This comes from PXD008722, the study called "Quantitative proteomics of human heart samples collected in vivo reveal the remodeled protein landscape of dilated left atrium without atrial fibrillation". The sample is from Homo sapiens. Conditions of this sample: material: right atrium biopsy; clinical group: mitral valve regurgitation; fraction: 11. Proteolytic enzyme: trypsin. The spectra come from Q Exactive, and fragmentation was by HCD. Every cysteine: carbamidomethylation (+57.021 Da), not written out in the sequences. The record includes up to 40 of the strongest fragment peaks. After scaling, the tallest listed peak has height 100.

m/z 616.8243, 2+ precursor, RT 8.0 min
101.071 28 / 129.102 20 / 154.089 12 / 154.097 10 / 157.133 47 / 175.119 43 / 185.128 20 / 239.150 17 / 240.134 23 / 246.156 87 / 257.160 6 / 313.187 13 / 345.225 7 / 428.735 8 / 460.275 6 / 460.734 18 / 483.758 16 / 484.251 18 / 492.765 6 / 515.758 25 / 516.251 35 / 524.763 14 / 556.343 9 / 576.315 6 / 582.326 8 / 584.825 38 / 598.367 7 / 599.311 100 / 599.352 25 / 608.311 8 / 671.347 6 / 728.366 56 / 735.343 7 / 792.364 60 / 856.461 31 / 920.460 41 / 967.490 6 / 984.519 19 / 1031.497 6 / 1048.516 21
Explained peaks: 246.156 y2, 792.364 y7, 728.366 y7-CH4SO, 157.133 a2, 175.119 y1, 920.460 y8, 584.825 precursor-CH4SO++, 516.251 y9-NH3++, 856.461 y8-CH4SO, 101.071 imm. Q, 515.758 y9-H2O++, 1048.516 y9, 185.128 b2, 984.519 y9-CH4SO, 460.734 y8++, 524.763 y9++, 313.187 b3, 428.735 y8-CH4SO++, 608.311 precursor-NH3++, 735.343 y6, 345.225 y3, 257.160 int QK, 1031.497 y9-NH3, 671.347 y6-CH4SO, 492.765 y9-CH4SO++
Candidates, best first:
1) AIQKGNM[Oxidation]EVAR - confident
PTMs: oxidation on M7 | Molecular formula: C50H89N17O17S | Calculated mass: 1231.6343 Da | Precursor error: -0.2 ppm | Organism: Homo sapiens | Neutral mass: 1231.634 Da